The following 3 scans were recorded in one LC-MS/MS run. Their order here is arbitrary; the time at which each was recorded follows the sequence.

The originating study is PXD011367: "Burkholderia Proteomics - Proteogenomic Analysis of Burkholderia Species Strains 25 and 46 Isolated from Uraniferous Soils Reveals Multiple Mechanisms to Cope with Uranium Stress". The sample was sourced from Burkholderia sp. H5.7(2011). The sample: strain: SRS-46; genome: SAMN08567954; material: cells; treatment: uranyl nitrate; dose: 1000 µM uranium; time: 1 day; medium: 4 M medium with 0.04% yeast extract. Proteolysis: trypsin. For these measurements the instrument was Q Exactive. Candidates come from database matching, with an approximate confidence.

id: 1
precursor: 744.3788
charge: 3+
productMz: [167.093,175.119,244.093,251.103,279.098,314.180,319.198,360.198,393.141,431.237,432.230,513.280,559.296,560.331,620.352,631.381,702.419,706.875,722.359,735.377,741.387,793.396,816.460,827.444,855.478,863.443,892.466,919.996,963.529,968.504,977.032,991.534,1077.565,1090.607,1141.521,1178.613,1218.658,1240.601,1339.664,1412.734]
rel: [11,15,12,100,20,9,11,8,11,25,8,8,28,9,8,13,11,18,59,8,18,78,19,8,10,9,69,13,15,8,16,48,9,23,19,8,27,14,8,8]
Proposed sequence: DYNEALIH[Carbamidomethyl]QVVVAYQANAR, probability 0.90
Labelled peaks: y1 = 175.119; y3 = 360.198; y4 = 431.237; y5 = 559.296; y6 = 722.359; y7 = 793.396; y8 = 892.466; y9 = 991.534; y10 = 1090.607; y11 = 1218.658; y12 = 1412.734; y12²⁺ = 706.875; y15²⁺ = 855.478; y16²⁺ = 919.996; b2 = 279.098; b3 = 393.141; b9 = 1141.521; b10 = 1240.601; b11 = 1339.664; y17-NH3²⁺ = 968.504; a2 = 251.103; int(NE) = 244.093
Eluted at 48.1 min

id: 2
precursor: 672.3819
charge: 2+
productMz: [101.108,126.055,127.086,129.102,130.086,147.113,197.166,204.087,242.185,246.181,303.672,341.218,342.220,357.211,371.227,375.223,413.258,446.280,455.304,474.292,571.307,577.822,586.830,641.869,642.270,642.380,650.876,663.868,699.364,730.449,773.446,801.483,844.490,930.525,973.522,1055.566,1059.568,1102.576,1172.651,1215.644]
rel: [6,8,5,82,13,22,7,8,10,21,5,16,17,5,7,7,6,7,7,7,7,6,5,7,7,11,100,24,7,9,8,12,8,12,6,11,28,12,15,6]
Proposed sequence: KLEEAGAK[Carbamyl]VEVK, probability 0.90
Labelled peaks: y1 = 147.113; y2 = 246.181; y3 = 375.223; y4 = 474.292; y7 = 773.446; y8 = 844.490; y9 = 973.522; y10 = 1102.576; y11 = 1215.644; b2 = 242.185; b3 = 371.227; b5 = 571.307; b7 = 699.364; y1-H2O = 129.102; y1-NH3 = 130.086; y3-H2O = 357.211; a1 = 101.108; precursor-NH3²⁺ = 663.868
Eluted at 25.9 min

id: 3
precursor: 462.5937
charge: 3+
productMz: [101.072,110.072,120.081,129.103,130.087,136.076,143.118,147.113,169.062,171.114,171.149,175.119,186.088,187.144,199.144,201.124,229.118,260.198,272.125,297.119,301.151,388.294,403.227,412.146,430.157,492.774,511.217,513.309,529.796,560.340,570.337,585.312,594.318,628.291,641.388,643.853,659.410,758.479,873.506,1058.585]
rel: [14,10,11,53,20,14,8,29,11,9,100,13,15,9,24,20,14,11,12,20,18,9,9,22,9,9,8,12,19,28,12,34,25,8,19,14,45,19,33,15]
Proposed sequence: VVEGQDVVD[Carbamidomethyl]KIK, probability 0.90
Labelled peaks: y1 = 147.113; y2 = 260.198; y3 = 388.294; y4 = 560.340; y5 = 659.410; y6 = 758.479; y7 = 873.506; y9 = 1058.585; y9²⁺ = 529.796; y10²⁺ = 594.318; y11²⁺ = 643.853; b2 = 199.144; b6 = 628.291; y1-H2O = 129.103; y1-NH3 = 130.087; y8-NH3²⁺ = 492.774; y10-H2O²⁺ = 585.312; a2 = 171.149; int(GQ) = 186.088; int(VE-CO) = 201.124; int(VE) = 229.118; int(VD[Carbamidomethyl]) = 272.125; int(D[Carbamidomethyl]K) = 301.151; int(EGQD) = 430.157; imm Q = 101.072
Eluted at 28.3 min